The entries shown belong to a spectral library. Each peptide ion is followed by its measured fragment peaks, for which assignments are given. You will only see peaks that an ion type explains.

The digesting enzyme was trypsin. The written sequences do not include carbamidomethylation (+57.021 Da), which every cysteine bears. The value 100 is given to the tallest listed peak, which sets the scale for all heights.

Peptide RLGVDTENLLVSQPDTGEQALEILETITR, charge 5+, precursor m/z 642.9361
213.086	11	internal PD
215.139	12	internal TI
243.133	14	internal LE
276.166	11	y2
389.249	12	y3
426.285	9	b4
490.292	41	y4
500.198	11	internal PDTGE
541.306	28	b5
601.329	16	y5-H2O
619.338	100	y5
624.340	11	b6-H2O
628.253	12	internal PDTGEQ
714.412	7	y6-H2O
732.413	88	y6
753.385	6	b7-H2O
771.393	38	b7
845.506	32	y7
885.437	77	b8
893.462	7	y16^2
974.545	42	y8
998.523	75	b9
1087.633	7	y9
1094.578	8	b10-NH3
1111.599	22	b10
1158.667	8	y10
1210.671	12	b11
1286.718	6	y11
1297.726	5	b12
1425.754	7	b13
Probability correct: 99%